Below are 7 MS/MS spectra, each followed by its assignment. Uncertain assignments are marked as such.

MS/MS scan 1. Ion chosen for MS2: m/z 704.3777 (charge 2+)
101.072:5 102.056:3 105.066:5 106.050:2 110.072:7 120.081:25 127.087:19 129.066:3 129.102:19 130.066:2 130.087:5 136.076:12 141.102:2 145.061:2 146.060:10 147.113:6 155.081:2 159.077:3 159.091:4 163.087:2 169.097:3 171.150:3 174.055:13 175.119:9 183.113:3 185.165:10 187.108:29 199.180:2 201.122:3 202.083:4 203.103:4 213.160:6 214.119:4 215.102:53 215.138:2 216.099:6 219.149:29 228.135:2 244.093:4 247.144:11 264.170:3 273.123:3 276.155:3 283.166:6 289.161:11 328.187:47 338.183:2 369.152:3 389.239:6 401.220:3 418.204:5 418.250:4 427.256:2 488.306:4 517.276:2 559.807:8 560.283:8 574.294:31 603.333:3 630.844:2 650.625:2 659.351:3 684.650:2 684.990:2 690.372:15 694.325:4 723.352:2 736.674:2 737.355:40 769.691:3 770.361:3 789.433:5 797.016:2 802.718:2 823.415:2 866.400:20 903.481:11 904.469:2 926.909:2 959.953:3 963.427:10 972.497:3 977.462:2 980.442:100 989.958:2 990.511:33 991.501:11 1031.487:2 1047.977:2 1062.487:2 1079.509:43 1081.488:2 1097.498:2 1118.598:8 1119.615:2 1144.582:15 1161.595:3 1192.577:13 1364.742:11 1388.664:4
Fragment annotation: 102.056 = imm E | 120.081 = imm F | 129.102 = y1-H2O | 130.087 = y1-NH3 | 147.113 = y1 | 219.149 = a2 | 247.144 = b2 | 276.155 = y2 | 328.187 = int(DVL) | 389.239 = y3 | 401.220 = b3-NH3 | 418.250 = b3 | 488.306 = y4 | 603.333 = y5 | 630.844 = y11²⁺ | 690.372 = y6 | 789.433 = y7 | 903.481 = y8 | 972.497 = y9-H2O | 990.511 = y9 | 1144.582 = y10-NH3 | 1161.595 = y10
Best candidate: FVK(carb)SNVSDVLEK - highly likely, 90%

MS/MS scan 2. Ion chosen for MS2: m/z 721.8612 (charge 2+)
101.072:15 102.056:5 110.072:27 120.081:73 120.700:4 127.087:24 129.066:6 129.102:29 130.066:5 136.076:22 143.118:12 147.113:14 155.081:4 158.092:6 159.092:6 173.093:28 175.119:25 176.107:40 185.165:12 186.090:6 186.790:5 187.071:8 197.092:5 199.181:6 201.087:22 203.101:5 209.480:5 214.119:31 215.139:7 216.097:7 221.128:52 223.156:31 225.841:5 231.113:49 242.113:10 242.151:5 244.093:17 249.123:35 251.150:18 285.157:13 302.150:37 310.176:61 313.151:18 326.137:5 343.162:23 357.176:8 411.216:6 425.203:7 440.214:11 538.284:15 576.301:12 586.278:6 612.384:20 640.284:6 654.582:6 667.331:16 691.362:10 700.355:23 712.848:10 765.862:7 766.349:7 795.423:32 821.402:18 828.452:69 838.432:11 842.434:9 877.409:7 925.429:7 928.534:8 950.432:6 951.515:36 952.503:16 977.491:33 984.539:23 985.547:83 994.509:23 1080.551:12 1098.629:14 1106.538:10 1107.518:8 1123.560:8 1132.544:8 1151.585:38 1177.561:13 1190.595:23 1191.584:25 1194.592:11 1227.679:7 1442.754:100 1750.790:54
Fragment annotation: 102.056 = imm E | 120.081 = imm F | 129.102 = y1-H2O | 136.076 = imm Y | 147.113 = y1 | 221.128 = a2 | 231.113 = b2-H2O | 249.123 = b2 | 302.150 = b3-H2O | 310.176 = y2 | 357.176 = int(AEGV) | 425.203 = y3 | 538.284 = y4 | 667.331 = y5 | 712.848 = p-H2O²⁺ | 821.402 = y6-NH3 | 838.432 = y6 | 977.491 = y8-NH3 | 994.509 = y8 | 1106.538 = y9-NH3 | 1123.560 = y9 | 1177.561 = y10-NH3 | 1194.592 = y10
Best candidate: FTAEGVK(carb)EIDYK - highly likely, 90%

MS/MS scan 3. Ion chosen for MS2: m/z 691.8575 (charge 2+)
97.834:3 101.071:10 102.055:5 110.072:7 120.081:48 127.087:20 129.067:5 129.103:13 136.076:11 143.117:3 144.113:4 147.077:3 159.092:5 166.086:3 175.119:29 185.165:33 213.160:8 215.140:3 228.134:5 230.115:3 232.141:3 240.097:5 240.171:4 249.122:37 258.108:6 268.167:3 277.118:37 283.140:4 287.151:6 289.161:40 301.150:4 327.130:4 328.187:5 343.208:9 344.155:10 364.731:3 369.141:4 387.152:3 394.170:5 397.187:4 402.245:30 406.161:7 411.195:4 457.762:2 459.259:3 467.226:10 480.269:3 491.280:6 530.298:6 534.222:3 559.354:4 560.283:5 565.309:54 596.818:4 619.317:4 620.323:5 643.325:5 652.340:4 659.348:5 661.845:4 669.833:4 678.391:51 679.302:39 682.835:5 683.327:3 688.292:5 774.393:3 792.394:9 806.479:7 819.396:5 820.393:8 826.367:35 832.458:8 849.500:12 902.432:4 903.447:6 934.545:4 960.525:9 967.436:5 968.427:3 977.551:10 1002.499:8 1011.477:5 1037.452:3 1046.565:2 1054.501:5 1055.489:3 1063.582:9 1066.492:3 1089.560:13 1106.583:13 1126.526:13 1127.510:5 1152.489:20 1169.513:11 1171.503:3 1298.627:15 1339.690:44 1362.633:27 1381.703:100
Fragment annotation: 101.071 = imm Q | 102.055 = imm E | 120.081 = imm F | 136.076 = imm Y | 175.119 = y1 | 228.134 = int(IGG) | 232.141 = y2 | 249.122 = a2 | 277.118 = b2 | 289.161 = y3 | 344.155 = b5-H2O²⁺ | 369.141 = int(EEQ-H2O) | 387.152 = int(EEQ) | 402.245 = y4 | 406.161 = b3 | 534.222 = b4 | 565.309 = y5 | 678.391 = y6 | 688.292 = b5-NH3 | 832.458 = y7-NH3 | 849.500 = y7 | 960.525 = y8-NH3 | 977.551 = y8 | 1089.560 = y9-NH3 | 1106.583 = y9
Best candidate: FEEQK(carb)LYIGGR - highly likely, 90%

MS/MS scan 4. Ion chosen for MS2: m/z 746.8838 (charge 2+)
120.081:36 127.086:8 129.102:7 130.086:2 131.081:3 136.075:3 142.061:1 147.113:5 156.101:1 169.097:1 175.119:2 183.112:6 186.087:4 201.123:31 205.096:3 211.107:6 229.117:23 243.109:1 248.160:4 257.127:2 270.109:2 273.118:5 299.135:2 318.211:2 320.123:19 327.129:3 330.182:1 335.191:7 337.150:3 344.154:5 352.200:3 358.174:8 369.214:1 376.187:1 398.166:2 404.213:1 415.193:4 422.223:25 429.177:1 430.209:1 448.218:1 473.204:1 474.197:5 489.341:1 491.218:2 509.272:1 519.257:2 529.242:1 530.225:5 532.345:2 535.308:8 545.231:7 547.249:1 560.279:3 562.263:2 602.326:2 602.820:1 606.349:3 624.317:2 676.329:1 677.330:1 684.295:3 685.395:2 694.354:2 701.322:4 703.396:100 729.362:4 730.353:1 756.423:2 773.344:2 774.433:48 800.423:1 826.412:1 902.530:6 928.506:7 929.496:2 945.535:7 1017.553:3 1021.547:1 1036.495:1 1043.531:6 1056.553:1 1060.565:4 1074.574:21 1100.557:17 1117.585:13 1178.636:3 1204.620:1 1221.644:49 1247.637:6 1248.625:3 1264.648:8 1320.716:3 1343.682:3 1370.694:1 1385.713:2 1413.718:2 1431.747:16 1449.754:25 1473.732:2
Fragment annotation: 120.081 = imm F | 129.102 = y1-H2O | 130.086 = y1-NH3 | 147.113 = y1 | 169.097 = int(AP) | 201.123 = a2 | 205.096 = int(FG) | 211.107 = b2-H2O | 229.117 = b2 | 248.160 = y2 | 320.123 = int(FGD) | 335.191 = y3 | 344.154 = int(GDK(carb)) | 352.200 = y7²⁺ | 358.174 = b3-H2O | 369.214 = int(PAIS) | 376.187 = b3 | 404.213 = y4-H2O | 415.193 = b4-H2O | 422.223 = y4 | 530.225 = b5-H2O | 535.308 = y5 | 606.349 = y6 | 624.317 = y12-NH3²⁺ | 685.395 = y7-H2O | 701.322 = b6-H2O | 703.396 = y7 | 756.423 = y8-H2O | 773.344 = b7-NH3 | 774.433 = y8 | 928.506 = y9-NH3 | 945.535 = y9 | 1043.531 = y10-NH3 | 1060.565 = y10 | 1100.557 = y11-NH3 | 1117.585 = y11 | 1247.637 = y12-NH3 | 1264.648 = y12
Best candidate: EVFGDK(carb)APAISSTK - highly likely, 90%

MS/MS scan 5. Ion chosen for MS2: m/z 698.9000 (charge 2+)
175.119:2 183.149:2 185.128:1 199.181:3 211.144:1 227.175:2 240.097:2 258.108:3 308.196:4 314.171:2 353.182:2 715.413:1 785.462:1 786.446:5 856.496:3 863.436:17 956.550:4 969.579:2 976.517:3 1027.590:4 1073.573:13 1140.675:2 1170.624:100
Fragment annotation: 175.119 = y1 | 183.149 = int(LP-CO) | 199.181 = a2 | 211.144 = int(LP) | 227.175 = b2 | 308.196 = int(LPP) | 863.436 = y7 | 956.550 = b9-H2O | 976.517 = y8 | 1073.573 = y9 | 1170.624 = y10
Best candidate: LLPPLPNTQFTR - highly likely, 90%

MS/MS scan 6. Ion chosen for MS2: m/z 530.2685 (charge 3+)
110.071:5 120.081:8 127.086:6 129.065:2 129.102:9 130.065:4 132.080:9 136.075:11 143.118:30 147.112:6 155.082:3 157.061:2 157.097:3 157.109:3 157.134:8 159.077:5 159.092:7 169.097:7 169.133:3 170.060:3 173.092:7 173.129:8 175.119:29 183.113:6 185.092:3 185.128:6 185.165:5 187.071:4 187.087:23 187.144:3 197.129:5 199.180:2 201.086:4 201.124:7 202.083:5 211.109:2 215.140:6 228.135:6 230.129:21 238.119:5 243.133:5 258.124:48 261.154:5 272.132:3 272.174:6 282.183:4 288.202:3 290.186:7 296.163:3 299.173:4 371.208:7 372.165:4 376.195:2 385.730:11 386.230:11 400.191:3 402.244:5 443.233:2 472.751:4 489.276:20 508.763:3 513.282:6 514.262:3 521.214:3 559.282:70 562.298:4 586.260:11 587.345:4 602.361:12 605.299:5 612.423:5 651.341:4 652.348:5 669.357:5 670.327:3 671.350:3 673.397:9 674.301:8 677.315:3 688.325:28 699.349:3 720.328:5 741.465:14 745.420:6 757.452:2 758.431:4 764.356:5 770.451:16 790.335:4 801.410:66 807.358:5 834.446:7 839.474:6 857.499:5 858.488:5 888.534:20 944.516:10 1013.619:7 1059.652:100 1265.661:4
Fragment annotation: 157.109 = y1-H2O | 175.119 = y1 | 202.083 = b2 | 605.299 = y5 | 651.341 = b7-H2O | 669.357 = b7 | 720.328 = y6 | 790.335 = y7-NH3 | 807.358 = y7
Best candidate: SNTPVVAISDDGSK(carb)R - about even, 40%

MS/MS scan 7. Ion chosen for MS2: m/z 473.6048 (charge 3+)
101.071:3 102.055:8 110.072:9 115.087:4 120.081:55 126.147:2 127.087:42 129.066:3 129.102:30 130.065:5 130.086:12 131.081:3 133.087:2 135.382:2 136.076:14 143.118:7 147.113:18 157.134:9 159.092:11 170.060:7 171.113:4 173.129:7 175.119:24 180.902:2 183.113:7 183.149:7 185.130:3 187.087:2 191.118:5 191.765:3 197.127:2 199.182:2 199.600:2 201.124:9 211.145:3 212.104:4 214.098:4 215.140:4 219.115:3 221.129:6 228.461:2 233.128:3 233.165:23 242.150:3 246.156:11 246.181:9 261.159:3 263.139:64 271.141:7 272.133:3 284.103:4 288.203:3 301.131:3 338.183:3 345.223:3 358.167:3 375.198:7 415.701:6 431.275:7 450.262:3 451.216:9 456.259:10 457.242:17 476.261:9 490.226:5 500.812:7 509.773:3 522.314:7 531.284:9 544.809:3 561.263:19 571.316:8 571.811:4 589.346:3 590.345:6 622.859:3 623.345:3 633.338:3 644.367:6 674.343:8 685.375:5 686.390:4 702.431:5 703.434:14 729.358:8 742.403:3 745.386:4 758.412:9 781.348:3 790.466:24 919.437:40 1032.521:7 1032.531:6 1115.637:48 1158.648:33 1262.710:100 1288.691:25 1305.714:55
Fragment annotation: 102.055 = imm E | 120.081 = imm F | 129.102 = y1-H2O | 130.086 = y1-NH3 | 147.113 = y1 | 173.129 = y3²⁺ | 233.165 = a2 | 246.181 = y2 | 261.159 = b2 | 522.314 = y8²⁺ | 571.316 = y9-NH3²⁺ | 1158.648 = y9 | 1288.691 = y10-NH3 | 1305.714 = y10
Best candidate: LFDRLEEK(carb)VVK - highly likely, 90%

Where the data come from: Taxonomy: Pseudomonas aeruginosa BWHPSA046. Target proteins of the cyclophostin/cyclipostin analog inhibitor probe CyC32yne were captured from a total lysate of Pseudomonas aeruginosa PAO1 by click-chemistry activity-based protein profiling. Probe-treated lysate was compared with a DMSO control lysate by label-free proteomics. Lysate (1 mg/mL) incubated with CyC32yne 200 µM or DMSO overnight; click reaction with desthiobiotin-PEG3-azide; acetone precipitation; streptavidin enrichment; in-gel trypsin digestion; nanoLC-MS/MS on Q Exactive Plus (HCD). The sample was digested using trypsin. Instrument: Q Exactive Plus. Where isotope peaks gave a fragment's charge, it was converted to its singly charged m/z.